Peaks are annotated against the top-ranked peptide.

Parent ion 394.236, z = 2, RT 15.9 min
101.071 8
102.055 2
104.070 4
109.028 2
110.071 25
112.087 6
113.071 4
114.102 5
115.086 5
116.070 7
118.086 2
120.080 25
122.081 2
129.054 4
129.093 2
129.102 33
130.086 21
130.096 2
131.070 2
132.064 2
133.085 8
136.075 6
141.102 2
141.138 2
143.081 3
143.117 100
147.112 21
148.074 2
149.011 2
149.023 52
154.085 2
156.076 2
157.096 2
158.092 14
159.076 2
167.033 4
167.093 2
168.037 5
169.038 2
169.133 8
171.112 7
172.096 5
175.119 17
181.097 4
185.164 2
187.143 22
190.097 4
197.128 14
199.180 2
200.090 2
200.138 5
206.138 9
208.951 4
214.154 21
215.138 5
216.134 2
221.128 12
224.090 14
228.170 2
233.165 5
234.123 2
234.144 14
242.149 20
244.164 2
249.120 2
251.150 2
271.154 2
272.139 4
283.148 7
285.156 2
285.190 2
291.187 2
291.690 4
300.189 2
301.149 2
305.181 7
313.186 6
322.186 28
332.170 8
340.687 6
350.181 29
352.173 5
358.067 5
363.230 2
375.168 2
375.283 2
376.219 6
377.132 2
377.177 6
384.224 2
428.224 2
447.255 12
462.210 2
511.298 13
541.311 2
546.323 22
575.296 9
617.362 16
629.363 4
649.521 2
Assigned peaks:
147.11,y1 +K
234.14,y2 +S
305.18,y3 +A
376.22,y4 +A
447.26,y5 +A
546.32,y6 +V
617.36,y7 +A
171.11,b1 +[+42.0106]-K
242.15,b2 +A
129.10,y1-H2O
130.09,y1-NH3
216.13,y2-H2O
143.12,a1
214.15,a2
301.15,int. AAAS
313.19,int. AVAA
ID: [+42.0106]-KAVAAASK
Assignment confidence: high, 99%
Elemental formula: C34H62N10O11
Intensity explained: 38%
Cleavages seen: 7 of 7
Taxon: Homo sapiens
Residues the ladder does not order: none

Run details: The sample originates from Homo sapiens. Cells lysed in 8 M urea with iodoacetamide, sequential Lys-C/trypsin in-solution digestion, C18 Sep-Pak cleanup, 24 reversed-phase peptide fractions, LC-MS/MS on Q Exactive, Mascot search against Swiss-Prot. Recorded for this sample: run type: fraction series; strain: HCCLM3; material: cells; health: hepatocellular carcinoma; method: Q Exactive, data-dependent LC-MS/MS. MS2 fragmentation method: HCD.